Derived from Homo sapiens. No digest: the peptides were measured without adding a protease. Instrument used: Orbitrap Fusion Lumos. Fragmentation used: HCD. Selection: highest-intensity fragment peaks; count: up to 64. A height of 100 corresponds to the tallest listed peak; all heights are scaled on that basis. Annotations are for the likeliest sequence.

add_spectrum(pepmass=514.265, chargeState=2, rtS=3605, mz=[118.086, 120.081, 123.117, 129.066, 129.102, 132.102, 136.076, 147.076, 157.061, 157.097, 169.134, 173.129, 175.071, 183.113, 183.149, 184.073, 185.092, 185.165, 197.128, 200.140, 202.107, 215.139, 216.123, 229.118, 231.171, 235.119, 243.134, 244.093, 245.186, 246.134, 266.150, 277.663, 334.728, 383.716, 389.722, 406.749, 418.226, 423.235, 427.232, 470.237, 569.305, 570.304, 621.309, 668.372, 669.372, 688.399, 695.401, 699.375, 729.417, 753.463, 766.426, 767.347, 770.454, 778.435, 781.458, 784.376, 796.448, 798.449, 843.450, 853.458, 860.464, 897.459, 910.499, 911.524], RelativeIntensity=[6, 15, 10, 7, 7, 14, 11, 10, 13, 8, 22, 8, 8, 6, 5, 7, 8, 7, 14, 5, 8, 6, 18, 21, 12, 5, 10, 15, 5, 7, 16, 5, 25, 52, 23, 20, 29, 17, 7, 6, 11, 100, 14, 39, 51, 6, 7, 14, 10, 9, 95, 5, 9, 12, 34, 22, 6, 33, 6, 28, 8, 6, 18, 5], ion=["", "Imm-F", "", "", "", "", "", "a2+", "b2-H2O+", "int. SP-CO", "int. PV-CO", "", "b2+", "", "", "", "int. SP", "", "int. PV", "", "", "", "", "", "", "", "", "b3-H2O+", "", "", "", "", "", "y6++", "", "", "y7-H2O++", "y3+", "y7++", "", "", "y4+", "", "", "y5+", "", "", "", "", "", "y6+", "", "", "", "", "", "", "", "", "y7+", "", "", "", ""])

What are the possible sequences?
SSSPVFTFR
ID confidence: 0.99

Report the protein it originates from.
Calmodulin-regulated spectrin-associated protein 3 (CAMSAP3, Q9P1Y5), residues 349 to 357.

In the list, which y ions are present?
y3, y4, y5, y6 and y7.